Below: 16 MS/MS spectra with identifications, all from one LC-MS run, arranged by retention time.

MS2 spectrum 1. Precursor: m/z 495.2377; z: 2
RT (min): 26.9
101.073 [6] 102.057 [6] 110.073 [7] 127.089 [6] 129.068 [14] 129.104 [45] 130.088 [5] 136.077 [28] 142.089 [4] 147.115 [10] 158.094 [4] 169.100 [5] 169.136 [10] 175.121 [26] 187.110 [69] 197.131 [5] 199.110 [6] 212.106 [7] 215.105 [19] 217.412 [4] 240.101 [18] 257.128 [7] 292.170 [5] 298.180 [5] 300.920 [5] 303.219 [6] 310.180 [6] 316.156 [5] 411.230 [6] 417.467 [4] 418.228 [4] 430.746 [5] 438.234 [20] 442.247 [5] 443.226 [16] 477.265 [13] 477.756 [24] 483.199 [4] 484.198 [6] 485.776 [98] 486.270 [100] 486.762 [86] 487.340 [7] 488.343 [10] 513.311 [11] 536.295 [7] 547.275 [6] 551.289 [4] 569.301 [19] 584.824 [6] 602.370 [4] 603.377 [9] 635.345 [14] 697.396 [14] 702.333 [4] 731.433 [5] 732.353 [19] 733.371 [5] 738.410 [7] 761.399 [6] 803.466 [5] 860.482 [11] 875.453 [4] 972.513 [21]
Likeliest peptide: EQYGTTYK
Chance of being right: 90%
Explained intensity: 17%
Matched peaks:
101.073	immonium Q
102.057	a1
129.104	y1-H2O
130.088	y1-NH3
136.077	immonium Y
147.115	y1
240.101	b2-H2O
292.170	y2-H2O
310.180	y2
411.230	y3
551.289	y5-H2O
569.301	y5

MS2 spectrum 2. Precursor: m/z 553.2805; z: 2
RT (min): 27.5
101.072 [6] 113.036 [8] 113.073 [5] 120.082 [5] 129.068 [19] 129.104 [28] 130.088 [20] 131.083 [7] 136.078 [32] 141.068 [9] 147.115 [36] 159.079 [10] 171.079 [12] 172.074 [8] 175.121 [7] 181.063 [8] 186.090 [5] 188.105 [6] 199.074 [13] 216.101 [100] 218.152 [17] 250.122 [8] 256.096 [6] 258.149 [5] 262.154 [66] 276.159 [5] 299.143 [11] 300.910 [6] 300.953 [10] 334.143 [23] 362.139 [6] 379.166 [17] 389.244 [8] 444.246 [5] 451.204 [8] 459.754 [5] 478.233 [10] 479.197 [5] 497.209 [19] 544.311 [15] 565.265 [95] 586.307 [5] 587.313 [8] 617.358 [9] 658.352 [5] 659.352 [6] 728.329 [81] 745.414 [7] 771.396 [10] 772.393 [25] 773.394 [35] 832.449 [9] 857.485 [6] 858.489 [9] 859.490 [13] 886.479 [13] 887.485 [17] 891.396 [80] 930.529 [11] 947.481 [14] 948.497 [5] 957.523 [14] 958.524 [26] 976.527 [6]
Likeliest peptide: GTDSQEVIEK
Chance of being right: 90%
Explained intensity: 16%
Matched peaks:
101.072	immonium Q
129.104	y1-H2O
130.088	y1-NH3
131.083	a2
141.068	b2-H2O
147.115	y1
159.079	b2
256.096	b3-H2O
258.149	y2-H2O
276.159	y2
389.244	y3
617.358	y5
745.414	y6
832.449	y7
947.481	y8
Likely co-fragmented peptide: TNYYSTDSR, 2+, precursor 553.75. Ions: y1 175.121, b2 216.101, y2 262.154, b3 379.166, y4 478.233, y5 565.265, y6 728.329, y7 891.396

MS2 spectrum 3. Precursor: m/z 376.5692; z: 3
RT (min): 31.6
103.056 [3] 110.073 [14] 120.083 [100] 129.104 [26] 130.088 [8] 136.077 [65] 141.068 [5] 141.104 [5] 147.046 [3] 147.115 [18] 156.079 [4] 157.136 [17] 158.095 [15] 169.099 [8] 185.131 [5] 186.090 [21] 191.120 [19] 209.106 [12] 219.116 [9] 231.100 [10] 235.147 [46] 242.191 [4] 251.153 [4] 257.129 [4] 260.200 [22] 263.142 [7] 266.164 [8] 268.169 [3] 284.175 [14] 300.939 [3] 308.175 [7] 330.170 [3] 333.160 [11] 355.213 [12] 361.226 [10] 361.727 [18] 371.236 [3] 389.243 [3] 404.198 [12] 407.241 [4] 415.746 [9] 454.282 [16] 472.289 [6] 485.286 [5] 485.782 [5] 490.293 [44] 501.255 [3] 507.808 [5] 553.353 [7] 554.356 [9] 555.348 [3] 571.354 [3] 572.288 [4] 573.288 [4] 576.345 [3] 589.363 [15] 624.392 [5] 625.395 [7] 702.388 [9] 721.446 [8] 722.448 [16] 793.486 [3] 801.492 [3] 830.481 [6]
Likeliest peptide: LAIKDQQALK
Chance of being right: 90%
Explained intensity: 18%
Matched peaks:
129.104	y1-H2O
130.088	y1-NH3
147.115	y1
157.136	a2
185.131	b2
242.191	y2-H2O
260.200	y2
415.746	y7²⁺
472.289	y8²⁺
507.808	y9²⁺
702.388	y6
830.481	y7

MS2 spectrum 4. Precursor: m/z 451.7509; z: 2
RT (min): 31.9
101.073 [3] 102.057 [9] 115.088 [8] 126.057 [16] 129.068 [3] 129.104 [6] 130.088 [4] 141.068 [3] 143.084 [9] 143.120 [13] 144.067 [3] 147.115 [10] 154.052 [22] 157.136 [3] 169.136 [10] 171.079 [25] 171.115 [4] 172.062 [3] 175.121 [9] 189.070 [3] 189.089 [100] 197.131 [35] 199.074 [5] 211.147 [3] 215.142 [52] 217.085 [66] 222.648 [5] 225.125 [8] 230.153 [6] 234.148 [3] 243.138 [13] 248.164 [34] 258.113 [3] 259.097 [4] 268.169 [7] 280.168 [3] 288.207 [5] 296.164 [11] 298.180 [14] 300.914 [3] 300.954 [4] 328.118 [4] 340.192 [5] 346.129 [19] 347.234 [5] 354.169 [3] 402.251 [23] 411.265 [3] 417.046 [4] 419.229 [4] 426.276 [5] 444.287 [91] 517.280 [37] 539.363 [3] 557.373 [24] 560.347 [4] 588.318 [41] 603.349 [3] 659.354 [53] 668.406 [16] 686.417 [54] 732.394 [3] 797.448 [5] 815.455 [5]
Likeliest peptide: SEELPVTK
Chance of being right: 99%
Explained intensity: 65%
Matched peaks:
102.057	immonium E
129.104	y1-H2O
130.088	y1-NH3
147.115	y1
169.136	internal-PV-CO
189.089	a2
197.131	internal-PV
199.074	b2-H2O
211.147	internal-LP
215.142	internal-EL-CO
217.085	b2
222.648	y4²⁺
225.125	internal-EL-H2O
230.153	y2-H2O
243.138	internal-EL
248.164	y2
259.097	internal-EE
280.168	internal-PVT-H2O
298.180	internal-PVT
328.118	b3-H2O
340.192	internal-ELP
346.129	b3
347.234	y3
411.265	internal-LPVT
426.276	y4-H2O
444.287	y4
539.363	y5-H2O
557.373	y5
668.406	y6-H2O
686.417	y6
797.448	y7-H2O
815.455	y7

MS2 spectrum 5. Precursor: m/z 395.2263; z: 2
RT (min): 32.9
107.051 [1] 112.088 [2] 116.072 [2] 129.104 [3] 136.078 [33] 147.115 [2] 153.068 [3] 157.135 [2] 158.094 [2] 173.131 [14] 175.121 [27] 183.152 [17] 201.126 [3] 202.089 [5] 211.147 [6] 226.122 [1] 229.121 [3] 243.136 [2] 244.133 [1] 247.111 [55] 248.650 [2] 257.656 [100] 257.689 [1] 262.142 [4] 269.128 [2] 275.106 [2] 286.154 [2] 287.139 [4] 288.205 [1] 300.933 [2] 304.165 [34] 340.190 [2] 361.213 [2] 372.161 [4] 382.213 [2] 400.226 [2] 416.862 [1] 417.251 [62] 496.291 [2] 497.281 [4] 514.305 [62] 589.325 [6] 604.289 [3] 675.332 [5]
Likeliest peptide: TVDLVDK
Chance of being right: 90%
Explained intensity: 7%
Matched peaks:
129.104	y1-H2O
147.115	y1
173.131	a2
201.126	b2
244.133	y2-H2O
262.142	y2
361.213	y3
589.325	y5

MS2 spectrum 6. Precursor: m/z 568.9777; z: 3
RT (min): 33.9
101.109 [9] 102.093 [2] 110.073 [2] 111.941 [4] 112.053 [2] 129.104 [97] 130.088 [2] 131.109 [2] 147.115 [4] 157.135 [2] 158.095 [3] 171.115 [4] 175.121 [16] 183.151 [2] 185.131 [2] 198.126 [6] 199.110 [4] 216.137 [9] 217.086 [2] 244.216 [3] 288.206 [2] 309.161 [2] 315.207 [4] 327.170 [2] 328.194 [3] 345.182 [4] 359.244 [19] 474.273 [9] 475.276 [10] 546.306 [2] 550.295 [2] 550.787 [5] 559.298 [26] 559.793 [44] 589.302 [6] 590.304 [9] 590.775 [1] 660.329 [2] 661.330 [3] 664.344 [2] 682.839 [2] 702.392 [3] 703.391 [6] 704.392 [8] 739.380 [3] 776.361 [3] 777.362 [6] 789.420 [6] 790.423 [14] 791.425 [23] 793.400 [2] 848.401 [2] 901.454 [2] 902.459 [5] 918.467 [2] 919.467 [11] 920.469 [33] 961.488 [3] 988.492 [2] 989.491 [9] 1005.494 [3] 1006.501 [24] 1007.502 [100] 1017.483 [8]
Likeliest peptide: KVIAIYSHEGYEPAK
Chance of being right: 90%
Explained intensity: 24%
Matched peaks:
101.109	a1
110.073	immonium H
129.104	y1-H2O
130.088	y1-NH3
147.115	y1
315.207	y3
589.302	y5-H2O
590.775	y10²⁺
664.344	y6
682.839	y12²⁺
739.380	y13²⁺
776.361	y7-NH3
1017.483	y9

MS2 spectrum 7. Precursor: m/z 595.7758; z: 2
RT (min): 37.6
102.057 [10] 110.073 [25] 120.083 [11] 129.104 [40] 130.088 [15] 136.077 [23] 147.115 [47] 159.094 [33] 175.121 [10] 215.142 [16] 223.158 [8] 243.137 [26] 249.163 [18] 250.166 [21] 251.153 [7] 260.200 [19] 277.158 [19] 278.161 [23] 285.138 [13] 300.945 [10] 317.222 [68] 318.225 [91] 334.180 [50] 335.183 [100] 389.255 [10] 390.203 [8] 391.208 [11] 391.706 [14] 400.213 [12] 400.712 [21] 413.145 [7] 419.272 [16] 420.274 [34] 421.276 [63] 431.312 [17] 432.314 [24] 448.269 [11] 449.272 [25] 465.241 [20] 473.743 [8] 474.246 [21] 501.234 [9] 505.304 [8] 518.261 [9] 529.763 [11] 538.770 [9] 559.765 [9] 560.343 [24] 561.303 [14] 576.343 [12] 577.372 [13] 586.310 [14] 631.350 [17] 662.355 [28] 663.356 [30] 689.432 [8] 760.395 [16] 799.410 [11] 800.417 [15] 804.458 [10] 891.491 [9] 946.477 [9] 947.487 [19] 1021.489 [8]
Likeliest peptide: EDWELQQDK
Chance of being right: 90%
Explained intensity: 16%
Matched peaks:
102.057	a1
129.104	y1-H2O
130.088	y1-NH3
147.115	y1
159.094	immonium W
390.203	y3
473.743	y7²⁺
501.234	y4-NH3
518.261	y4
631.350	y5
760.395	y6
946.477	y7
Likely co-fragmented peptide: HIVTTENTSDLATSVAK, 3+, precursor 596.32. Ions: b2 251.153, y3 317.222, y5 505.304, y6 576.343, y7 689.432, y8 804.458, y9 891.491

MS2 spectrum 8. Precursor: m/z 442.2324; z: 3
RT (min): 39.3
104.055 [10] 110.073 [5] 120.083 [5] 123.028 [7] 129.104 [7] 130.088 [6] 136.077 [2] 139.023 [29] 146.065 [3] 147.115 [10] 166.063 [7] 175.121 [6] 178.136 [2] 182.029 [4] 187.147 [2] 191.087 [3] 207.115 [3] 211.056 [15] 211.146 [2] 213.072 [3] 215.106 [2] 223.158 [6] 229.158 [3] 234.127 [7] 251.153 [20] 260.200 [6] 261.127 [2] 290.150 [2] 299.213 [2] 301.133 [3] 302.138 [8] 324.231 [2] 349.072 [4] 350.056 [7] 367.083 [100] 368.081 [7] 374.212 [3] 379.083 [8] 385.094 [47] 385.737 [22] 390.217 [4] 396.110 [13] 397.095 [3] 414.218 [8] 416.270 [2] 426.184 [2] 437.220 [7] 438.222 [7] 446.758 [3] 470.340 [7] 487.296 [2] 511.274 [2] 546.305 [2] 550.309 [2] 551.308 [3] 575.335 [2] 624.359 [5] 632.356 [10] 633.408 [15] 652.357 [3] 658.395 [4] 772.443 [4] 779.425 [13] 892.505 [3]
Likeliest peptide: MSDVIFGGTNKR
Chance of being right: 90%
Explained intensity: 11%
Matched peaks:
104.055	immonium M
120.083	immonium F
175.121	y1
191.087	a2
390.217	y7²⁺
446.758	y8²⁺
575.335	y5
632.356	y6
779.425	y7
892.505	y8
Likely co-fragmented peptide: LHYPILK, 2+, precursor 442.28. Ions: y1 147.115, b2 251.153, y2 260.200, b3 414.218, y4 470.340, b4 511.274, b5 624.359, y5 633.408

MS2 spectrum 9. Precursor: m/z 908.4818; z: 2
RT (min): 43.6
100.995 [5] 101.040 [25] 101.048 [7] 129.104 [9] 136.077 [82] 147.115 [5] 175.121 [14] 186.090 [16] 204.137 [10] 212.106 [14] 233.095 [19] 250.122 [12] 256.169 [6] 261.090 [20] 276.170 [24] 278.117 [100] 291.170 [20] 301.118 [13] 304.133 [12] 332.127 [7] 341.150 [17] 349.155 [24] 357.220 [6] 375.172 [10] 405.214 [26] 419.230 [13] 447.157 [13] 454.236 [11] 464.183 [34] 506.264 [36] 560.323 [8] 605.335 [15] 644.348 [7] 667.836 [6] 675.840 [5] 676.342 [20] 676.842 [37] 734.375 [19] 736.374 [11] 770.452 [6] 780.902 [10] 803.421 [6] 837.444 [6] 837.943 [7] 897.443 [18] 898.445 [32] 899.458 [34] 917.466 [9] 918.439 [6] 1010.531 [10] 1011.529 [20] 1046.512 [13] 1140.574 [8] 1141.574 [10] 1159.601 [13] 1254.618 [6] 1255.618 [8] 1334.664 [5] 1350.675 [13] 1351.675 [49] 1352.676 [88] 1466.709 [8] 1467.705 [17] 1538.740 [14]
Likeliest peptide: AALTGDKLENGWGSQIR
Chance of being right: 90%
Explained intensity: 13%
Matched peaks:
175.121	y1
256.169	b3
357.220	b4
560.323	y5
644.348	y11²⁺
770.452	b8
780.902	y14²⁺
803.421	y7
837.444	y15²⁺
837.943	y15²⁺+i
899.458	y8-H2O
917.466	y8
1046.512	y9
1159.601	y10
Likely co-fragmented peptide: YNADPNELYEVSGASGK, 2+, precursor 907.43. Ions: y1 147.115, y2 204.137, b2 278.117, y3 291.170, b3 349.155, y5 419.230, b4 464.183, y6 506.264, y7 605.335, y8 734.375, y9 897.443, y10 1010.531, y13 1350.675

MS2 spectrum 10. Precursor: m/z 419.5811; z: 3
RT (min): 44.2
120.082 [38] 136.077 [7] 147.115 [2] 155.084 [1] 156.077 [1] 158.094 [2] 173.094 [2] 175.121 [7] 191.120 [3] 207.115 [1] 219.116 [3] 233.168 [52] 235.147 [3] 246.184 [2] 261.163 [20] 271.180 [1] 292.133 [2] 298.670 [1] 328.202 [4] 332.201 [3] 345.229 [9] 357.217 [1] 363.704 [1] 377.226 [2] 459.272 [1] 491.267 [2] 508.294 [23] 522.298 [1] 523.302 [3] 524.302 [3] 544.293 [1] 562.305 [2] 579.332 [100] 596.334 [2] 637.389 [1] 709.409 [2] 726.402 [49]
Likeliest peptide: YVTAILHNIGR
Chance of being right: 90%
Explained intensity: 10%
Matched peaks:
136.077	immonium Y
158.094	y1-NH3
175.121	y1
235.147	a2
298.670	y5²⁺
328.202	y3-NH3
345.229	y3
459.272	y4
596.334	y5
Likely co-fragmented peptide: IFAYGIR, 2+, precursor 420.25. Ions: b2 261.163, b3 332.201, y4 508.294, y5 579.332, y6 726.402

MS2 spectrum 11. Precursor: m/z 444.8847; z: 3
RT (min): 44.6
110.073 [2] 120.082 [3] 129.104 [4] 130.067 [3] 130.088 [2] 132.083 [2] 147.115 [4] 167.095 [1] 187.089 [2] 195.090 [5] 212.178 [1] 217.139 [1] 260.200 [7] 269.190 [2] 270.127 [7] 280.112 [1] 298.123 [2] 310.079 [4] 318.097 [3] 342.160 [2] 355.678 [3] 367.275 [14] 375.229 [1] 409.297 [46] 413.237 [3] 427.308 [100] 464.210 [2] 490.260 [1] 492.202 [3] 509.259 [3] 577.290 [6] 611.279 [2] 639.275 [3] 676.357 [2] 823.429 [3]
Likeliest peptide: EWGHFVSDDLK
Chance of being right: 99%
Explained intensity: 18%
Matched peaks:
110.073	immonium H
120.082	immonium F
129.104	y1-H2O
130.088	y1-NH3
147.115	y1
260.200	y2
298.123	b2-H2O
375.229	y3
490.260	y4
492.202	b4-H2O
509.259	y9²⁺
577.290	y5
639.275	b5-H2O
676.357	y6
823.429	y7

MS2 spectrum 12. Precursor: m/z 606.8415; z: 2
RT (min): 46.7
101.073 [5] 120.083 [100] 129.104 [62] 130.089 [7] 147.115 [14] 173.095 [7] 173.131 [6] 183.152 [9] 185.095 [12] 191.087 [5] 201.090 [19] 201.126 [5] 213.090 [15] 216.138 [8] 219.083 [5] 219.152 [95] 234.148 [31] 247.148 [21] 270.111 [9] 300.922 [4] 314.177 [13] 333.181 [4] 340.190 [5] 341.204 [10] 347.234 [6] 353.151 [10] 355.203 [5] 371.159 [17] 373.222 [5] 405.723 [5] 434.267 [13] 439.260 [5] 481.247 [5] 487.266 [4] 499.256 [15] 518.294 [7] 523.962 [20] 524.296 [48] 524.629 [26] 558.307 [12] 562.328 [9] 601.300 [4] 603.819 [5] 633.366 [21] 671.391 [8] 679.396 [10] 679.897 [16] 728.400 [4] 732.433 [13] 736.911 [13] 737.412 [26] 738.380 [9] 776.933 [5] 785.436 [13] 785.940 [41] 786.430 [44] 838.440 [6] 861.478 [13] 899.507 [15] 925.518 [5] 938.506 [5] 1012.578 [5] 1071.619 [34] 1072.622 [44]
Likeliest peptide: AEIIDIANPTR
Chance of being right: 90%
Explained intensity: 13%
Matched peaks:
173.095	a2
201.090	b2
314.177	b3
373.222	y3
487.266	y4
558.307	y5
671.391	y6
786.430	y7
899.507	y8
1012.578	y9
Likely co-fragmented peptide: VFPDGTKPIEVAQSISK, 3+, precursor 606.01. Ions: y1 147.115, y2 234.148, b2 247.148, y3 347.234, y4 434.267, y5 562.328, y6 633.366, y7 732.433, y8 861.478, y10 1071.619

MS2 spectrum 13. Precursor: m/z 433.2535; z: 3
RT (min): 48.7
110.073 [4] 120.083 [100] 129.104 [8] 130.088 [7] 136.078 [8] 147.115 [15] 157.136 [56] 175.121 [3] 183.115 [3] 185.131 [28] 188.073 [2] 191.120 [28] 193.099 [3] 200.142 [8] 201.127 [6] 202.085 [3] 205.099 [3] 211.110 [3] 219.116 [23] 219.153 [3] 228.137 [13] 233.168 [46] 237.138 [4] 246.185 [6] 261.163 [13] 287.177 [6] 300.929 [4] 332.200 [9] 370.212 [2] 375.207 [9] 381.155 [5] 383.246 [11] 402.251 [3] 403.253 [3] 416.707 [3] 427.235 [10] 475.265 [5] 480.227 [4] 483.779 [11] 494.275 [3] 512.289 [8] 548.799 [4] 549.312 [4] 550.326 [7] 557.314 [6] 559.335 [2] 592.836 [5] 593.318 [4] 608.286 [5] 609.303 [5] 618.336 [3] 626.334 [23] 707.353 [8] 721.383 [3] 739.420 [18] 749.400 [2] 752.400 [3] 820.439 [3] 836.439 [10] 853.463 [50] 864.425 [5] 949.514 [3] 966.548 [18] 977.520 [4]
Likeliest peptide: LAFLNLNEHVK
Chance of being right: 99%
Explained intensity: 85%
Matched peaks:
110.073	immonium H
120.083	immonium F
129.104	y1-H2O
130.088	y1-NH3
147.115	y1
157.136	a2
185.131	b2
191.120	internal-AF-CO
200.142	internal-LN-CO
219.116	internal-AF
228.137	internal-LN
233.168	internal-FL-CO
237.138	internal-HV
246.185	y2
261.163	internal-FL
332.200	b3
370.212	y6²⁺
375.207	internal-FLN
381.155	internal-NEH
383.246	y3
427.235	y7²⁺
475.265	y8-NH3²⁺
480.227	internal-NEHV
483.779	y8²⁺
494.275	y4-H2O
512.289	y4
548.799	y9-NH3²⁺
557.314	y9²⁺
559.335	b5
592.836	y10²⁺
609.303	y5-NH3
626.334	y5
739.420	y6
836.439	y7-NH3
853.463	y7
949.514	y8-NH3
966.548	y8

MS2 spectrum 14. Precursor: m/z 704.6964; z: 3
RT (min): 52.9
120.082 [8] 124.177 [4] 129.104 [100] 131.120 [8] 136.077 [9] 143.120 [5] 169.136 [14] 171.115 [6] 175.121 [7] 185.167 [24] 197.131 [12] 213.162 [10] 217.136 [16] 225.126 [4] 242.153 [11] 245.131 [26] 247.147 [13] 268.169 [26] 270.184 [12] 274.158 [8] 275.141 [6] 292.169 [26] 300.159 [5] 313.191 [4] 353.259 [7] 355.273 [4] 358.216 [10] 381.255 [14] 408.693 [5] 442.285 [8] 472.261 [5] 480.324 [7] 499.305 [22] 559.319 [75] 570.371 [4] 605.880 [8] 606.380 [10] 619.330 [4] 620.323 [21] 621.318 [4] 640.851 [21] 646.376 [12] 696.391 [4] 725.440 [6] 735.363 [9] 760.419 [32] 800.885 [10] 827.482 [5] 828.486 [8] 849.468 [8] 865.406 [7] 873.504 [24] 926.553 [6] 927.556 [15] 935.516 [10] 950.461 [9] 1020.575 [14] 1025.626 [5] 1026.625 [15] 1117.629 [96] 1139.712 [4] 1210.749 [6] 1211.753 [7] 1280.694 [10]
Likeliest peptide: VLGLEMGADDYVTKPFSNR
Chance of being right: 90%
Explained intensity: 15%
Matched peaks:
120.082	immonium F
136.077	immonium Y
175.121	y1
185.167	a2
213.162	b2
270.184	b3
620.323	y5
735.363	y13²⁺
800.885	y14²⁺
849.468	y7
865.406	y15²⁺
950.461	y17²⁺
Likely co-fragmented peptide: KYPFINFPLNR, 2+, precursor 704.90. Ions: b2 292.169, y4 499.305, y5 646.376, y6 760.419, y7 873.504, y8 1020.575, y9 1117.629, y10 1280.694

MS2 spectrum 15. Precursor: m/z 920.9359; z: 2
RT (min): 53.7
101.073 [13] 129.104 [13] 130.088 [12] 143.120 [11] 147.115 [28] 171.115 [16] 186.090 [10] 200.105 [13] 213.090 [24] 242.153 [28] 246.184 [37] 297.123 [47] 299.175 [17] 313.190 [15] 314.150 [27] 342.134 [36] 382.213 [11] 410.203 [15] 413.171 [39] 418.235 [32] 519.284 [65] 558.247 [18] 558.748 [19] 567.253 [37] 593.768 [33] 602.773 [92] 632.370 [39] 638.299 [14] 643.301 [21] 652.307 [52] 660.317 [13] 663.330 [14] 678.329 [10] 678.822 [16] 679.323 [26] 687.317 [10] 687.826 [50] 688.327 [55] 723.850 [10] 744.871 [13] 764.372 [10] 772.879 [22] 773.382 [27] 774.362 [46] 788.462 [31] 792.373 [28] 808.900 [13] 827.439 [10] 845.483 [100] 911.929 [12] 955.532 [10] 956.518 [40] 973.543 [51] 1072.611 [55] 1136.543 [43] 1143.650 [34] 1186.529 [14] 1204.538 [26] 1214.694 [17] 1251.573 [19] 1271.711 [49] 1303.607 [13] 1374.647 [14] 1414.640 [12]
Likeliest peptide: QGQLYDPDQMLEFEK
Chance of being right: 90%
Explained intensity: 14%
Matched peaks:
101.073	a1
129.104	y1-H2O
130.088	y1-NH3
147.115	y1
186.090	b2
297.123	b3-NH3
314.150	b3
687.317	b6-H2O
911.929	precursor-H2O²⁺
1136.543	y9
1251.573	y10
1414.640	y11

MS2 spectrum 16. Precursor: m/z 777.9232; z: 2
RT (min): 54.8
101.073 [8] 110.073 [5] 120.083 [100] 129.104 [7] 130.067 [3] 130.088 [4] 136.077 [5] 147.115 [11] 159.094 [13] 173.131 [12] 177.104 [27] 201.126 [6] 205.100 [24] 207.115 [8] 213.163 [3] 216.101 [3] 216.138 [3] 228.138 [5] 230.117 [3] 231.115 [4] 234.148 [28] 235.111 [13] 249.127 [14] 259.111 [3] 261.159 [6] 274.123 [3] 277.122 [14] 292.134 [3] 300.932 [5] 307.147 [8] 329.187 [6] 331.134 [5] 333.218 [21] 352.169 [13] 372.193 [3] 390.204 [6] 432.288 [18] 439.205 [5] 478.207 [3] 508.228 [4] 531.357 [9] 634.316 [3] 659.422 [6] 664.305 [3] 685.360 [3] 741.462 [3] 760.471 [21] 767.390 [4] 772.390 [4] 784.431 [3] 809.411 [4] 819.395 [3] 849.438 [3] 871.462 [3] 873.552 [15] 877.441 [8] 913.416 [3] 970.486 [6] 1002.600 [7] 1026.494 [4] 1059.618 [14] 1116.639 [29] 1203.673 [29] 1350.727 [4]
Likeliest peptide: GFFSGGELTQVVVSK
Chance of being right: 99%
Explained intensity: 70%
Matched peaks:
101.073	immonium Q
120.083	immonium F
129.104	y1-H2O
130.088	y1-NH3
147.115	y1
177.104	a2
205.100	b2
207.115	internal-FS-CO
216.138	y2-H2O
228.138	internal-QV
230.117	internal-TQ
234.148	y2
235.111	internal-FS
274.123	internal-FSG-H2O
292.134	internal-FSG
329.187	internal-TQV
333.218	y3
352.169	b3
432.288	y4
439.205	b4
531.357	y5
659.422	y6
760.471	y7
873.552	y8
1002.600	y9
1059.618	y10
1116.639	y11
1203.673	y12

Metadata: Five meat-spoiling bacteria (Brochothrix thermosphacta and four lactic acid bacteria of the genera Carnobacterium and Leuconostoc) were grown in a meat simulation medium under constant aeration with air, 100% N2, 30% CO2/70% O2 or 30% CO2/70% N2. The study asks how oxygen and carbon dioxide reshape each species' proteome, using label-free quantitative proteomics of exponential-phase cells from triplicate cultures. Conditions of this sample: material: bacterial cells; medium: meat simulation medium; time: exponential growth phase. The protease here was trypsin. The fragmentation method was HCD, and the measurements were made on Q Exactive HF-X.